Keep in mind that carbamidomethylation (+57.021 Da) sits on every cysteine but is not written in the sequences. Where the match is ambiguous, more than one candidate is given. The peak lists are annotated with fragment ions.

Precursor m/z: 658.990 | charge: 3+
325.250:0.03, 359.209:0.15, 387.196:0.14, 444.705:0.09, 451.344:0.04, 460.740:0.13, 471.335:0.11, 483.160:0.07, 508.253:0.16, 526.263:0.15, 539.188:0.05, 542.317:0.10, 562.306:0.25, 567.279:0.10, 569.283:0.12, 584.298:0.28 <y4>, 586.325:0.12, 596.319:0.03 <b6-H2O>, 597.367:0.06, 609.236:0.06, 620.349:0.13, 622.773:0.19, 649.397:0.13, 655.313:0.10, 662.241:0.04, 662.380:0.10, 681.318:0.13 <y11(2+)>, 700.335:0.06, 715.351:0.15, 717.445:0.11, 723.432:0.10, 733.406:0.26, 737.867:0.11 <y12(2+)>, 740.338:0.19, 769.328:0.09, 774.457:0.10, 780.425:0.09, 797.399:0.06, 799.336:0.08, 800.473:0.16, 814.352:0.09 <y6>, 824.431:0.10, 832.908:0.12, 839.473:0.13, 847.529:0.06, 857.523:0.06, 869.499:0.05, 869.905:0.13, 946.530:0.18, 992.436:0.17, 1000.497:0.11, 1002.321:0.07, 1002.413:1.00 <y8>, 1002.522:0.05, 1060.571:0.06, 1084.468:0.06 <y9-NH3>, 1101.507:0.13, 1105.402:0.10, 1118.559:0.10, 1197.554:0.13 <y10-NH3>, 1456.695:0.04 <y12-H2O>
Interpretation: AQGPFLFLVGMDDHNWK
ID confidence: fairly confident
Mods: none
Molecular formula: C92H131N23O24S
Explained intensity: 25%
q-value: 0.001
Protein match: Acyl-coenzyme A thioesterase 6 (Acot6, Q32Q92)
Protein positions: 312-328
Species: Mus musculus
Order taken from the database: A1-F5, F7-V9, G10-M11, H14-K17

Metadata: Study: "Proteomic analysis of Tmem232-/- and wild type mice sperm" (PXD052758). The analysed material came from Mus musculus. Protease: trypsin. Tandem mass spectra were obtained on timsTOF Pro. Fragments with a clear isotope pattern were recalculated as singly charged ions.